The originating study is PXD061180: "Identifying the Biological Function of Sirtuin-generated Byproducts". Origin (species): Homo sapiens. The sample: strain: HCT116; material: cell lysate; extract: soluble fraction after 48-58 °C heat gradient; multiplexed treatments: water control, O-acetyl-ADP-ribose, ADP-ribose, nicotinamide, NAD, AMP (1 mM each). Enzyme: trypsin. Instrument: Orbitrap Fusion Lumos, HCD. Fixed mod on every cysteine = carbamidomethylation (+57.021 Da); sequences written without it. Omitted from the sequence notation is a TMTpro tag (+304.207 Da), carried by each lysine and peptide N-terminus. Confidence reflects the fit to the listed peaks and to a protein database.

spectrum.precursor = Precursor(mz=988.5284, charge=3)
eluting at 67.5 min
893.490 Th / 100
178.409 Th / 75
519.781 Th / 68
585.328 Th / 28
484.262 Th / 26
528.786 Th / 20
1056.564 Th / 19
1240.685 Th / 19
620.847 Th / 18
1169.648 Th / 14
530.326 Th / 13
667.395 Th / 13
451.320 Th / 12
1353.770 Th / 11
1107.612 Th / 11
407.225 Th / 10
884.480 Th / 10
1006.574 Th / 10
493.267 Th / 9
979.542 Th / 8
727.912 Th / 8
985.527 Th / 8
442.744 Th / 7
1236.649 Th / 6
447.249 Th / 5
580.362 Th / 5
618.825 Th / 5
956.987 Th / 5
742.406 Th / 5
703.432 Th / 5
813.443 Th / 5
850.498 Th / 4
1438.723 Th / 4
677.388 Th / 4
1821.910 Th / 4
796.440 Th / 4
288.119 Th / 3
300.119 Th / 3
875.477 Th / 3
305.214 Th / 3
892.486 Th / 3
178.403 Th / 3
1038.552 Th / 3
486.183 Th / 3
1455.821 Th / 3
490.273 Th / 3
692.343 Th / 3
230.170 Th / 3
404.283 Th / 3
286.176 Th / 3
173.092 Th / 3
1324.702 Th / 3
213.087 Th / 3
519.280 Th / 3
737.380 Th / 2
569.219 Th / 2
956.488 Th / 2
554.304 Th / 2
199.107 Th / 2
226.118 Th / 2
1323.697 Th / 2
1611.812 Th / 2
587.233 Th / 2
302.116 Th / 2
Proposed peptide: PQPDAATALAITADSETLPESEK
Chance of being right: 99%
Competing matches: n/a
Calculated monoisotopic mass: 2962.5632 Da
Intensity explained: 45%
Cleavages seen: 18 of 22
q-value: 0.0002
Observed mass: 2962.563 Da
Residues whose order the peaks leave open: P1-Q2, P3-D4, T12-A13, S15-E16
Peak annotations: 173.092: int. AT, 213.087: int. PD, 226.118: int. QP, 286.176: int. TAL, 288.119: int. TAD, 305.214: cleaved tag, 447.249: y5++, 451.320: y1, 530.326: b2, 580.362: y2, 667.395: y3, 742.406: b4, 796.440: y4, 813.443: b5, 875.477: y5-H2O, 884.480: b6, 893.490: y5, 985.527: b7, 1006.574: y6, 1038.552: b8-H2O, 1056.564: b8, 1107.612: y7, 1169.648: b9, 1240.685: b10, 1323.697: y9, 1324.702: y9 iso1, 1353.770: b11, 1438.723: y10